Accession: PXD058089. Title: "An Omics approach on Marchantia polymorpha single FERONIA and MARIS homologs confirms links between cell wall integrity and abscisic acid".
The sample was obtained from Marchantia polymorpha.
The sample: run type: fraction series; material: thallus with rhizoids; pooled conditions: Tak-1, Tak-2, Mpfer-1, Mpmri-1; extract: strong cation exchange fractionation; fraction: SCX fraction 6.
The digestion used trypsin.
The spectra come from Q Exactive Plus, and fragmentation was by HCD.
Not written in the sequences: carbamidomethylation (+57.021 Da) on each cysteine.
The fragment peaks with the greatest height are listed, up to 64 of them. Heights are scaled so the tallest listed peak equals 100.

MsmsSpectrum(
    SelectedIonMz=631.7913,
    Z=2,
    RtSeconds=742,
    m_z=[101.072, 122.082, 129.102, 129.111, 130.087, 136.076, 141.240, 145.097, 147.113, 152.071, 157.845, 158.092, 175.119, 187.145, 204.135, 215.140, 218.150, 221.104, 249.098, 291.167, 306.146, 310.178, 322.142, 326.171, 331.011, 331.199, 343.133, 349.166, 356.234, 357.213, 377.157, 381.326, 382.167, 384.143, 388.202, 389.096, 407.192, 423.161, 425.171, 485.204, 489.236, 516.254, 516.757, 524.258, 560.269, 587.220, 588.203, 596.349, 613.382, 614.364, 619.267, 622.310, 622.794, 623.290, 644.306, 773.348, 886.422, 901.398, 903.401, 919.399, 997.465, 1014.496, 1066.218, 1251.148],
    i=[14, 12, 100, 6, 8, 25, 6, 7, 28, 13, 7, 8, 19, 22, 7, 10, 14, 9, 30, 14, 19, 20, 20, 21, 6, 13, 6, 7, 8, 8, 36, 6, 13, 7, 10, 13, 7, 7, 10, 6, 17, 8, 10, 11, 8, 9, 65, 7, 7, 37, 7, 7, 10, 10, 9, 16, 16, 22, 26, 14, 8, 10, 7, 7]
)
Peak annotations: 101.072 -> immonium Q, 129.102 -> y1-H2O, 130.087 -> y1-NH3, 147.113 -> y1, 204.135 -> y2, 221.104 -> a2, 249.098 -> b2, 291.167 -> y3, 349.166 -> a3, 377.157 -> b3, 622.794 -> p-H2O^2, 623.290 -> p-NH3^2, 644.306 -> y6, 773.348 -> y7, 886.422 -> y8, 997.465 -> y9-NH3, 1014.496 -> y9
Match: [Gln->pyro-Glu]-QHQIETHDSGK
Assignment confidence: 99%
Matched intensity: 35%; Bond coverage: 7 of 10